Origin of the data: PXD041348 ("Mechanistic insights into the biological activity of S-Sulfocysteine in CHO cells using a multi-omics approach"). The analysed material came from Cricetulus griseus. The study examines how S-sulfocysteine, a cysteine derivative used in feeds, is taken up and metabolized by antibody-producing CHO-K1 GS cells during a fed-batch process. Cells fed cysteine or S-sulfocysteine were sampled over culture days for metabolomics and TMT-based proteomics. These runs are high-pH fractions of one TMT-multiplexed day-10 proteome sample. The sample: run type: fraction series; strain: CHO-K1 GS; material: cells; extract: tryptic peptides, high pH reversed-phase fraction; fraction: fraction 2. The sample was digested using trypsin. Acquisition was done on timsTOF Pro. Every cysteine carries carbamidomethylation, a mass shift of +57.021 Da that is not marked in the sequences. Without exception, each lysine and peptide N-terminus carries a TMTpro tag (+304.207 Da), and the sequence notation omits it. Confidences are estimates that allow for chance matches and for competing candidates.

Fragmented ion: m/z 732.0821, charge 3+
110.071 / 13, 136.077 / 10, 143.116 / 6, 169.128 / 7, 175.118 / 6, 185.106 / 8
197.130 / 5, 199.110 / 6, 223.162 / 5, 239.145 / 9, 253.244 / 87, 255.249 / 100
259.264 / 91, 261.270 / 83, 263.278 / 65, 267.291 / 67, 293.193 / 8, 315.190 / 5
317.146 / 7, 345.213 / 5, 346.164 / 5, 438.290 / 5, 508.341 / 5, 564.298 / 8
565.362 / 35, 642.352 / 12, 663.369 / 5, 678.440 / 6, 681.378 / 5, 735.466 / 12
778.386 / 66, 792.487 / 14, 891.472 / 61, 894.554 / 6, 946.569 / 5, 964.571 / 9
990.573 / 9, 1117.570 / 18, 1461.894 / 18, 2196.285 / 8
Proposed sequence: SGDVDLPEIATGGLGGK
ID confidence: secure
Modifications: only the fixed ones; Formula: C83[13C]14H162N20[15N]4O32; Monoisotopic mass: 2193.2138 Da; Intensity explained: 27%; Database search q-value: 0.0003; Measured neutral mass: 2193.224 Da; Peptide ends: one end was not made by the enzyme; Order not fixed by the main ion series: S1-D3, P7-E8, A10-T11, G16-K17
Peak identities:
508.341 → y2 +GK
565.362 → y3 +G
678.440 → y4 +L
735.466 → y5 +G
792.487 → y6 +G
964.571 → y8 +AT
564.298 → b3 +SGD
663.369 → b4 +V
778.386 → b5 +D
891.472 → b6 +L
1117.570 → b8 +PE
946.569 → y8-H2O